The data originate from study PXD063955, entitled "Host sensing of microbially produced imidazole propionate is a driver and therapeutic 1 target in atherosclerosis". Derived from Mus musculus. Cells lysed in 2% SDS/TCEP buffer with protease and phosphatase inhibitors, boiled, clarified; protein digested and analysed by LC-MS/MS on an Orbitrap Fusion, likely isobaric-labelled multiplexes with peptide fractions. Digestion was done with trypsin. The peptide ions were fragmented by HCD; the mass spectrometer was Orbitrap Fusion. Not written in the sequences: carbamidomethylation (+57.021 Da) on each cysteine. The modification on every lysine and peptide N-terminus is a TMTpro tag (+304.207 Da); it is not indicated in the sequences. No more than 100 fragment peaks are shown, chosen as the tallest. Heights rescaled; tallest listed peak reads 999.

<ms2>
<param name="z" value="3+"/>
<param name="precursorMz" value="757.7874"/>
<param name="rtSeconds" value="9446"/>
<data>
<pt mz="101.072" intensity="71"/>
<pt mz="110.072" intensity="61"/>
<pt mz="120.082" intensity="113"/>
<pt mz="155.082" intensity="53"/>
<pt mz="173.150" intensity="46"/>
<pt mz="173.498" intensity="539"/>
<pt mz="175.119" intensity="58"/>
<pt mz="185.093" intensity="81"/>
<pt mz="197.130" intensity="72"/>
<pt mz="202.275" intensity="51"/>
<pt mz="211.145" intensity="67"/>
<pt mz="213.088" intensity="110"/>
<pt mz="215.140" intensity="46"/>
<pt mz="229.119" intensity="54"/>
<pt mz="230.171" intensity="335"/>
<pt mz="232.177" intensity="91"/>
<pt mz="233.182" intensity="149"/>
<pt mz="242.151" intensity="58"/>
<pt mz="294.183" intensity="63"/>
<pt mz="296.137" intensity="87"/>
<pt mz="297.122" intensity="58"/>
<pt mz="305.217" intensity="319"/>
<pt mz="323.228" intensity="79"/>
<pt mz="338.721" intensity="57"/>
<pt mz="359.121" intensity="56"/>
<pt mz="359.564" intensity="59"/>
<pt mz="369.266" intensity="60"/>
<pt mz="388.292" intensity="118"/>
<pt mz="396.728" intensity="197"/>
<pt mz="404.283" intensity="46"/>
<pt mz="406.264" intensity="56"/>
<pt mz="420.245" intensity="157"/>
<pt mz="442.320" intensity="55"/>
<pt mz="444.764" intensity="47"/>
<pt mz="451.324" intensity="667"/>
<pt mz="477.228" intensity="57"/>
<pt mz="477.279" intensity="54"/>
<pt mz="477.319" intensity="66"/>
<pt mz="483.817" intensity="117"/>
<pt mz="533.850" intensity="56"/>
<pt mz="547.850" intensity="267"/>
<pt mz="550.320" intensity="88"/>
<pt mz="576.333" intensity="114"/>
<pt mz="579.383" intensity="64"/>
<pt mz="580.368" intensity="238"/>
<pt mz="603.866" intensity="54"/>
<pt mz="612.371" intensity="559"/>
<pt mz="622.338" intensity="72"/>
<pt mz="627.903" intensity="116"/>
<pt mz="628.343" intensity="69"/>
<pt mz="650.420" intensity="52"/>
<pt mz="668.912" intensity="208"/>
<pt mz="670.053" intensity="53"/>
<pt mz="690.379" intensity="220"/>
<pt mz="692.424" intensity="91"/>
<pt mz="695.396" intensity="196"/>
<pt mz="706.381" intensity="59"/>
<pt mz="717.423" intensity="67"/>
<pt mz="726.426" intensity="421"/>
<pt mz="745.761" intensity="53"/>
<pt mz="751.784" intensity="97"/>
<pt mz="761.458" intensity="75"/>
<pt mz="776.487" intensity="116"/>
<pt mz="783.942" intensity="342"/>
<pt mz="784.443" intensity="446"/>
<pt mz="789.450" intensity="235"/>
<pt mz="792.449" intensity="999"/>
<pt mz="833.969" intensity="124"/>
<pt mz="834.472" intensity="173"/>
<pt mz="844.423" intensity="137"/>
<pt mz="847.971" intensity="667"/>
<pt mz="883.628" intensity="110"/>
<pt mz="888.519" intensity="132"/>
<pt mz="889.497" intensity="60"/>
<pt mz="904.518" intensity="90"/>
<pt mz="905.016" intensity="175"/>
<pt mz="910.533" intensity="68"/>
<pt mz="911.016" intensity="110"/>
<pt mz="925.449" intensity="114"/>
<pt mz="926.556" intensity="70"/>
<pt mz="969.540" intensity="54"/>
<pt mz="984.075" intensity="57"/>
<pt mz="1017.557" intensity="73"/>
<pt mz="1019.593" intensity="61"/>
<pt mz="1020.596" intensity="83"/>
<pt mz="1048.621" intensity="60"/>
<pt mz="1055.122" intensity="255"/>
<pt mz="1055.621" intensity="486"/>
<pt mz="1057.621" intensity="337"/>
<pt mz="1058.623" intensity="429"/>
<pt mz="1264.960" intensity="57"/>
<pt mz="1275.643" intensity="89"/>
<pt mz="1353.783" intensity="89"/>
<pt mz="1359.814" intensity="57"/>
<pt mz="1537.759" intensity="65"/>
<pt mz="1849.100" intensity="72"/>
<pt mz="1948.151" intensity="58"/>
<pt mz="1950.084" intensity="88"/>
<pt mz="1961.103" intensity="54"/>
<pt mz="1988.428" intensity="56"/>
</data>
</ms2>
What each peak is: 451.32 = y(1) +K | 883.63 = y(2) +K | 442.32 = y(2)²⁺ | 627.90 = y(5)²⁺ +EEI | 692.42 = y(6)²⁺ +E | 926.56 = y(11)²⁺ | 420.25 = b(1) +D | 576.33 = b(3) +GV | 690.38 = b(4) +N | 789.45 = b(5) +V | 888.52 = b(6) +V | 1017.56 = b(7) +E | 1275.64 = b(9) +EE | 911.02 = b(11)²⁺ +IK | 761.46 = a(5) | 751.78 = prec-H2O³⁺ | 305.22 = whole tag
Putative IDs:
- DGVNVVEEEIKK (confident, 99%)
Formula: C82[13C]21H174N18[15N]6O31
Error: +4.4 ppm
Bond coverage: 9 of 11
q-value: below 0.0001
Source protein: BMP-2-inducible protein kinase (Bmp2k, Q91Z96)
Protein positions: 209-220
Organism: Mus musculus
Residues whose order the peaks leave open: G2-V3
Further peaks fit a co-eluting peptide: STETSDFENIESPLNER (3+, m/z 758.04): 175.12 = y(1) | 622.34 = b(3) | 628.34 = y(5) | 844.42 = y(7) | 925.45 = b(6)